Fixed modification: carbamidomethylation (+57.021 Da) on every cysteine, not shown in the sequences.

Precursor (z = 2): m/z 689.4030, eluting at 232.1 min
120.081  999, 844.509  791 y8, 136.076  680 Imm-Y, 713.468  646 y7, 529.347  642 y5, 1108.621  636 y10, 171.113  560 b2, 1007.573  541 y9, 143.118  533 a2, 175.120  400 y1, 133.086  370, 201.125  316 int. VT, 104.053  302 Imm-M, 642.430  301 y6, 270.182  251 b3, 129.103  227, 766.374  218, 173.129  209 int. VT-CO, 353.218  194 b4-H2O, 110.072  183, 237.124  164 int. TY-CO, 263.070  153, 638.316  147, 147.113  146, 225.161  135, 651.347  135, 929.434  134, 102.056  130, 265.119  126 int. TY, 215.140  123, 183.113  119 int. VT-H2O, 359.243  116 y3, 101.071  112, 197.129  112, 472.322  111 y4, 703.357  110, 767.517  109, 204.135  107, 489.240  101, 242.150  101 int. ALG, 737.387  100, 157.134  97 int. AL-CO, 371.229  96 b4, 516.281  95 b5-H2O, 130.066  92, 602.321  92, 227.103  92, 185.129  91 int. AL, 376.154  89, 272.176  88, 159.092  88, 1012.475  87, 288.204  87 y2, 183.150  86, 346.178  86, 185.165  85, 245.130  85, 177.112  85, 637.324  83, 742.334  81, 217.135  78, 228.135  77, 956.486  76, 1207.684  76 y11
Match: GLVTYMALGLALR (99%)
Chemical formula: C63H108N16O16S | Precursor mass error: +4.7 ppm | Intensity explained: 61% | Source protein: CCR4-NOT transcription complex subunit 1 (CNOT1, A5YKK6) | Residues: 924-936 | Species: Homo sapiens | Measured neutral mass: 1376.791 Da

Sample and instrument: Sample: Homo sapiens. The sample: material: cell line; strain: TOV112D. Protease for the digest: trypsin. The spectra were recorded with HCD fragmentation.